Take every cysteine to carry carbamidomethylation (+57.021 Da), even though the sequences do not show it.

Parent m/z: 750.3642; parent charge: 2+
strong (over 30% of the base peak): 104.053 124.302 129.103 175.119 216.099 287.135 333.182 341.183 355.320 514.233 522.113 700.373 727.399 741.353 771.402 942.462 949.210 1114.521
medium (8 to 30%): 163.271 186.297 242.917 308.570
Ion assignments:
175.119	y1
333.182	y3
700.373	y7
771.402	y8
942.462	y10
1114.521	y12
216.099	b2
287.135	b3
741.353	p-H2O++
Proposed sequence: QSAVGDGNAPAAQSAR
Match confidence: high, 98%
Other possibilities: none close
Mass error: +0.9 ppm
Residues the ladder does not order: Q1-S2, G5-D6, G7-N8, P10-Q13, S14-A15

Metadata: The proteins were cleaved with trypsin. Fragment ions were generated by HCD.